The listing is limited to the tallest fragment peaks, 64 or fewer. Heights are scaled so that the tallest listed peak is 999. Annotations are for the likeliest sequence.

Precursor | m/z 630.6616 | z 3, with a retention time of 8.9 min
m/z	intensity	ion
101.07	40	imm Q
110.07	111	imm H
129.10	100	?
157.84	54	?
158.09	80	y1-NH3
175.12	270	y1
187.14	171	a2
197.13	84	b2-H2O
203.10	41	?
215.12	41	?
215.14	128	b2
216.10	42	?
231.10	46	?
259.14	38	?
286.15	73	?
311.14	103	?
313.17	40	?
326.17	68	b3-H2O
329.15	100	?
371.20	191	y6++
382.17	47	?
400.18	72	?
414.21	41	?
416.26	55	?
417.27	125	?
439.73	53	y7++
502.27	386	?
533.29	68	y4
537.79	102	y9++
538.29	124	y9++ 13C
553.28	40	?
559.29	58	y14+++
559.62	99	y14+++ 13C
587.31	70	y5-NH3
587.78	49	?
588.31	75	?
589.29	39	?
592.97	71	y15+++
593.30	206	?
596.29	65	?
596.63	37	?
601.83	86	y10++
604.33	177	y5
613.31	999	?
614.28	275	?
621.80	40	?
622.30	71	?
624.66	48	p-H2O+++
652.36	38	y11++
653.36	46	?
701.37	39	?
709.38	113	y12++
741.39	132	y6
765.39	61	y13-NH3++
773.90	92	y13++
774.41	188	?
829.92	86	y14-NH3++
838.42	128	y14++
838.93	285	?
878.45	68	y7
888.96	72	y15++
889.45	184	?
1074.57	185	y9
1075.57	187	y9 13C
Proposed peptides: {"LTEENTKPVHHAMQVR": "confident"}
Modifications: none | Monoisotopic mass: 1888.9578 Da | Mass error: +2.8 ppm | Cleavages seen: 12 of 15 | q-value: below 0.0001 | Protein match: Pyruvate carboxylase (DVU_1834, Q72B06) | Location: 327-342 | Species: Nitratidesulfovibrio vulgaris

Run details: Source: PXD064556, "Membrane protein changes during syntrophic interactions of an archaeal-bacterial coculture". The study covers Nitratidesulfovibrio vulgaris str. Hildenborough and Methanococcus maripaludis S2. Protease for the digest: trypsin. Measured on Orbitrap Exploris 480 (HCD).